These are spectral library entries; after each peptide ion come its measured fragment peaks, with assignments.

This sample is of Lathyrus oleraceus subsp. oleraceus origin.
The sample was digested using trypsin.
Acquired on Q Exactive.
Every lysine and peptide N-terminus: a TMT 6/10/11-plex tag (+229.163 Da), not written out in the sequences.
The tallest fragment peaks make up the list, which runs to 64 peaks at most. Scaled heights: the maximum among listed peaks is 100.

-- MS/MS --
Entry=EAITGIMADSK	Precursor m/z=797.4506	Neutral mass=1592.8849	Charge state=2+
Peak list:
1) 110.072 : 3
2) 136.076 : 1
3) 169.097 : 3
4) 173.150 : 4
5) 175.119 : 2
6) 186.153 : 5
7) 188.159 : 3
8) 209.103 : 2
9) 212.103 : 2
10) 230.170 : 52 = intact tag
11) 253.246 : 100
12) 255.251 : 70
13) 257.260 : 33
14) 259.265 : 25
15) 272.160 : 2 = internal ITG
16) 282.181 : 2
17) 301.243 : 2
18) 308.171 : 2
19) 308.192 : 2
20) 313.243 : 2
21) 317.202 : 2
22) 329.238 : 2
23) 331.217 : 12 = a1+
24) 333.133 : 1
25) 351.311 : 1
26) 359.212 : 28 = b1+
27) 376.275 : 12 = y1+
28) 402.255 : 12 = a2+
29) 416.234 : 2
30) 430.250 : 42 = b2+
31) 463.308 : 32 = y2+
32) 487.272 : 8
33) 504.335 : 2
34) 515.339 : 9 = a3+
35) 523.184 : 2
36) 543.334 : 21 = b3+
37) 572.397 : 10
38) 578.334 : 7 = y3+
39) 600.355 : 8
40) 616.386 : 2 = a4+
41) 644.382 : 8 = b4+
42) 649.373 : 6 = y4+
43) 657.376 : 2
44) 671.462 : 1
45) 683.392 : 3 = b5-H2O+
46) 701.402 : 18 = b5+
47) 715.365 : 1
48) 729.430 : 1
49) 780.413 : 9 = y5+
50) 786.491 : 7 = a6+
51) 814.486 : 11 = b6+
52) 893.497 : 2 = y6+
53) 945.526 : 6 = b7+
54) 950.519 : 6 = y7+
55) 1016.560 : 2 = b8+
56) 1033.552 : 2 = y8-H2O+
57) 1051.564 : 6 = y8+
58) 1131.597 : 6 = b9+
59) 1164.658 : 1 = y9+
60) 1235.686 : 1 = y10+
61) 1421.760 : 2
62) 1435.767 : 2
63) 1437.763 : 2
64) 1438.773 : 9
Match probability: 0.99

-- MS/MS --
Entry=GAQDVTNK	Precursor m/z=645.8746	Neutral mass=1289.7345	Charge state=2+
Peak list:
1) 110.072 : 2
2) 158.092 : 1
3) 173.149 : 1
4) 175.119 : 3
5) 186.153 : 2
6) 188.160 : 5
7) 230.170 : 47 = intact tag
8) 244.093 : 1
9) 247.196 : 1
10) 251.248 : 51
11) 255.260 : 46
12) 257.265 : 54
13) 259.197 : 3 = a1+
14) 259.265 : 100
15) 287.192 : 9 = b1+
16) 313.244 : 1
17) 315.264 : 1
18) 330.233 : 10 = a2+
19) 330.270 : 1
20) 336.200 : 1
21) 351.312 : 3
22) 358.228 : 11 = b2+
23) 375.255 : 1
24) 376.275 : 8 = y1+
25) 402.255 : 1
26) 458.292 : 3 = a3+
27) 473.290 : 3 = y2-NH3+
28) 486.287 : 7 = b3+
29) 489.288 : 1
30) 490.319 : 9 = y2+
31) 503.313 : 1
32) 529.331 : 3
33) 591.367 : 13 = y3+
34) 601.314 : 46 = b4+
35) 637.364 : 3 = p-NH3++
36) 659.226 : 1
37) 685.313 : 1
38) 690.436 : 11 = y4+
39) 700.382 : 8 = b5+
40) 702.569 : 1
41) 757.406 : 2
42) 786.055 : 1
43) 801.428 : 6 = b6+
44) 805.463 : 4 = y5+
45) 870.442 : 1
46) 915.473 : 3 = b7+
47) 916.461 : 4
48) 933.494 : 3
49) 1061.574 : 2
50) 1115.593 : 3
51) 1116.585 : 3
52) 1132.615 : 21
53) 1136.628 : 10
54) 1170.516 : 2
55) 1290.742 : 39 = p+
Match probability: 0.99

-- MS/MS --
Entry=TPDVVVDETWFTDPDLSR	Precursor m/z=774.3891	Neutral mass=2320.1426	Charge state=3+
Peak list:
1) 110.072 : 2
2) 112.087 : 2 = imm R-NH3
3) 120.081 : 13 = imm F
4) 132.080 : 7
5) 136.076 : 3
6) 158.092 : 4 = y1-NH3+
7) 159.092 : 49 = imm W
8) 170.060 : 4
9) 173.150 : 2
10) 175.119 : 16 = y1+
11) 185.092 : 5 = internal PD-CO
12) 187.087 : 2
13) 187.108 : 2 = internal DV-CO
14) 201.123 : 3 = internal LS
15) 213.087 : 21 = internal PD
16) 215.102 : 6 = internal DV
17) 217.082 : 4 = internal TD
18) 230.170 : 21 = intact tag
19) 234.128 : 2
20) 245.077 : 9 = internal DE
21) 245.124 : 4 = y2-NH3+
22) 253.248 : 20
23) 255.254 : 20
24) 257.262 : 12
25) 259.268 : 12
26) 260.139 : 4 = internal TW-CO
27) 262.151 : 5 = y2+
28) 287.191 : 4
29) 288.134 : 3 = internal TW
30) 303.223 : 5 = a1+
31) 312.155 : 6 = internal PDV
32) 326.170 : 6 = internal PDL
33) 328.113 : 9 = internal DPD
34) 331.217 : 21 = b1+
35) 346.124 : 2 = internal DET
36) 357.224 : 4 = y3-H2O+
37) 375.235 : 44 = y3+
38) 376.275 : 6
39) 395.192 : 2
40) 411.224 : 3 = internal PDVV
41) 413.202 : 3 = internal PDLS
42) 473.236 : 2 = y4-NH3+
43) 490.261 : 2 = y4+
44) 527.284 : 2
45) 543.297 : 62 = b3+
46) 569.304 : 4 = y5-H2O+
47) 570.289 : 6 = y5-NH3+
48) 577.259 : 4
49) 587.314 : 100 = y5+
50) 614.371 : 4 = a4+
51) 642.366 : 64 = b4+
52) 677.352 : 2
53) 702.341 : 2 = y6+
54) 713.438 : 8 = a5+
55) 715.408 : 2
56) 741.434 : 53 = b5+
57) 803.391 : 7 = y7+
58) 840.503 : 12 = b6+
59) 950.459 : 12 = y8+
60) 955.530 : 17 = b7+
61) 1084.572 : 9 = b8+
62) 1136.540 : 5 = y9+
63) 1167.607 : 9 = b9-H2O+
64) 1547.851 : 5
Match probability: 0.99

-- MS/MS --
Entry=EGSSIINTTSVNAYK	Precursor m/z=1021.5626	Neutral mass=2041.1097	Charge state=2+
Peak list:
1) 173.150 : 4
2) 175.156 : 2
3) 186.153 : 5
4) 188.160 : 4
5) 216.098 : 2 = internal NT
6) 228.134 : 2 = internal IN
7) 230.170 : 53 = intact tag
8) 248.180 : 2
9) 253.248 : 100
10) 255.254 : 83
11) 257.261 : 60
12) 259.268 : 29
13) 272.124 : 2
14) 331.218 : 11 = a1+
15) 331.254 : 2
16) 351.311 : 2
17) 359.212 : 14 = b1+
18) 371.166 : 2
19) 376.275 : 27 = y1+
20) 388.238 : 2 = a2+
21) 416.234 : 7 = b2+
22) 475.271 : 9 = a3+
23) 485.256 : 2 = b3-H2O+
24) 503.266 : 15 = b3+
25) 539.339 : 20 = y2+
26) 544.293 : 2
27) 560.286 : 3
28) 562.303 : 16 = a4+
29) 572.287 : 10 = b4-H2O+
30) 589.298 : 2
31) 590.298 : 49 = b4+
32) 610.375 : 13 = y3+
33) 657.377 : 2
34) 674.382 : 1
35) 675.386 : 25 = a5+
36) 685.371 : 8 = b5-H2O+
37) 703.382 : 40 = b5+
38) 707.391 : 3 = y4-NH3+
39) 724.418 : 15 = y4+
40) 743.368 : 2
41) 788.468 : 3 = a6+
42) 816.466 : 23 = b6+
43) 823.488 : 5 = y5+
44) 910.518 : 8 = y6+
45) 930.508 : 17 = b7+
46) 1003.559 : 2 = a8+
47) 1011.562 : 6 = y7+
48) 1013.547 : 3 = b8-H2O+
49) 1031.557 : 5 = b8+
50) 1088.581 : 2
51) 1112.611 : 4 = y8+
52) 1114.593 : 3 = b9-H2O+
53) 1132.602 : 3 = b9+
54) 1201.624 : 6 = b10-H2O+
55) 1209.632 : 2 = y9-NH3+
56) 1219.635 : 3 = b10+
57) 1226.655 : 5 = y9+
58) 1300.695 : 2 = b11-H2O+
59) 1339.733 : 4 = y10+
60) 1432.742 : 2 = b12+
61) 1503.786 : 1 = b13+
62) 1884.972 : 2
63) 1886.004 : 3
64) 2041.111 : 11
Match probability: 0.99

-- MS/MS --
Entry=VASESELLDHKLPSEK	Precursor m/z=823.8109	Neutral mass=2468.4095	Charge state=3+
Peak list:
1) 110.072 : 7 = imm H
2) 136.076 : 2
3) 173.150 : 5
4) 175.119 : 4
5) 186.153 : 5
6) 188.160 : 3
7) 217.082 : 2
8) 229.167 : 2
9) 230.170 : 67 = intact tag
10) 253.248 : 100
11) 255.252 : 60
12) 257.260 : 41
13) 258.108 : 2
14) 259.268 : 27
15) 301.244 : 12 = a1+
16) 309.244 : 2
17) 311.238 : 2
18) 313.243 : 3
19) 315.260 : 2
20) 329.238 : 14 = b1+
21) 351.312 : 2
22) 372.281 : 2 = a2+
23) 376.275 : 11 = y1+
24) 386.259 : 4
25) 400.276 : 8 = b2+
26) 471.349 : 2
27) 487.308 : 4 = b3+
28) 495.324 : 3
29) 505.318 : 3 = y2+
30) 588.356 : 3 = a4+
31) 590.398 : 2
32) 592.350 : 3 = y3+
33) 608.410 : 2 = internal HKL
34) 610.351 : 2 = internal DHK
35) 616.352 : 6 = b4+
36) 664.356 : 2
37) 689.403 : 41 = y4+
38) 703.381 : 5 = b5+
39) 723.440 : 1 = internal LDHK
40) 802.488 : 16 = y5+
41) 804.426 : 5 = a6+
42) 814.419 : 1 = b6-H2O+
43) 832.425 : 17 = b6+
44) 939.549 : 2 = b13++
45) 945.509 : 9 = b7+
46) 1058.594 : 5 = b8+
47) 1071.600 : 1
48) 1139.675 : 2
49) 1141.690 : 3
50) 1142.684 : 5
51) 1156.651 : 2
52) 1159.744 : 8 = y6+
53) 1173.620 : 22 = b9+
54) 1221.821 : 2
55) 1282.683 : 2
56) 1296.800 : 31 = y7+
57) 1327.711 : 5
58) 1411.829 : 2 = y8+
59) 1639.943 : 6 = a11+
60) 1667.938 : 9 = b11+
61) 1781.017 : 3 = b12+
62) 2243.277 : 2
63) 2313.301 : 10
64) 2469.414 : 15 = p+
Match probability: 0.99

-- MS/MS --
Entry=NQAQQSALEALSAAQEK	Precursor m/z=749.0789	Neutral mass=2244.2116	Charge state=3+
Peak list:
1) 120.081 : 11
2) 136.076 : 24
3) 157.133 : 6 = internal AL-CO
4) 159.076 : 6 = internal SA
5) 185.129 : 6 = internal AL
6) 198.087 : 18
7) 215.139 : 4 = internal LE-CO
8) 230.170 : 43 = intact tag
9) 240.098 : 6
10) 243.134 : 16 = internal LE
11) 253.248 : 26
12) 254.149 : 5 = internal SAL-H2O
13) 255.257 : 36
14) 259.267 : 43
15) 269.124 : 5
16) 272.158 : 18 = internal SAL
17) 309.119 : 3
18) 314.171 : 7 = internal ALE
19) 317.202 : 4
20) 344.213 : 7 = b1+
21) 344.701 : 5
22) 372.180 : 5
23) 376.275 : 45 = y1+
24) 391.704 : 6
25) 404.234 : 4
26) 436.701 : 7
27) 444.275 : 4 = a2+
28) 472.272 : 34 = b2+
29) 487.307 : 5 = y2-H2O+
30) 505.318 : 30 = y2+
31) 515.315 : 5 = a3+
32) 532.292 : 7
33) 543.308 : 46 = b3+
34) 560.334 : 10
35) 616.351 : 8 = y3-NH3+
36) 633.377 : 29 = y3+
37) 643.374 : 8 = a4+
38) 646.336 : 7
39) 671.367 : 89 = b4+
40) 704.413 : 38 = y4+
41) 760.379 : 19
42) 771.429 : 5 = a5+
43) 775.453 : 19 = y5+
44) 799.427 : 49 = b5+
45) 844.471 : 4 = y6-H2O+
46) 851.419 : 15
47) 858.462 : 6 = a6+
48) 862.482 : 28 = y6+
49) 868.447 : 100 = b6-H2O+
50) 886.458 : 55 = b6+
51) 889.421 : 43
52) 912.472 : 4
53) 929.504 : 5 = a7+
54) 939.482 : 72 = b7-H2O+
55) 957.494 : 49 = b7+
56) 960.455 : 31
57) 975.570 : 7 = y7+
58) 1005.116 : 4
59) 1070.580 : 15 = b8+
60) 1123.525 : 7
61) 1176.823 : 5
62) 1199.628 : 10 = b9+
63) 1237.606 : 4
64) 1810.332 : 5
Match probability: 0.99